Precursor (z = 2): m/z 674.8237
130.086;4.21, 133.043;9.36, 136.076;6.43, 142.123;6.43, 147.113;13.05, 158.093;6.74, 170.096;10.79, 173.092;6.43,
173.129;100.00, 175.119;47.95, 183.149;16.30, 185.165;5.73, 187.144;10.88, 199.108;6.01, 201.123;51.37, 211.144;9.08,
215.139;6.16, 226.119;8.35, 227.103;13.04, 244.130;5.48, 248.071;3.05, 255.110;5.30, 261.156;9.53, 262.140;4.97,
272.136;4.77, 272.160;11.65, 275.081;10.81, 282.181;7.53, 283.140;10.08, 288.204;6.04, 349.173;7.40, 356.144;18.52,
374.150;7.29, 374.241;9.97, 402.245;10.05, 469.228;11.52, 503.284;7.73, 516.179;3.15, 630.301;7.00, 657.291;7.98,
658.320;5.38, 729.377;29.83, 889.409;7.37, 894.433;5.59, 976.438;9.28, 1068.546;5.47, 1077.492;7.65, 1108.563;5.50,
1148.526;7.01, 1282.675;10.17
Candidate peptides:
1. SLATSC[Carbamidomethyl]PEELNK [99%]
Formula: C55H93N15O22S
Explained intensity: 57%
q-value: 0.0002
Source protein: Sushi, von Willebrand factor type A, EGF and pentraxin domain-containing protein 1 (SVEP1, F6Z058)
Protein's organism: Equus caballus
Fragment annotation: 173.129 -> a_2 | 201.123 -> b_2 | 729.377 -> y_6 | 356.144 -> PEE internal | 147.113 -> y_1 | 227.103 -> PE internal | 272.160 -> b_3 | 469.228 -> PEEL internal | 374.241 -> y_3 | 261.156 -> y_2 | 133.043 -> imm. C(cam) | 976.438 -> y_8 | 503.284 -> y_4 | 1077.492 -> y_9 | 889.409 -> y_7 | 1148.526 -> y_10 | 173.092 -> AT internal | 199.108 -> PE-CO internal | 244.130 -> y_2-NH3 | 130.086 -> y_1-NH3 | 516.179 -> C[Carbamidomethyl]PEE internal | 248.071 -> SC[Carbamidomethyl] internal

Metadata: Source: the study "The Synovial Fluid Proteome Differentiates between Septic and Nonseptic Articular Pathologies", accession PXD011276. The sample is from Equus caballus. Recorded for this sample: material: synovial fluid; health: osteochondrosis; extract: ProteoMiner low-abundance protein enrichment, on-bead tryptic digest. Digested with trypsin. The experiment used Q Exactive as its mass spectrometer.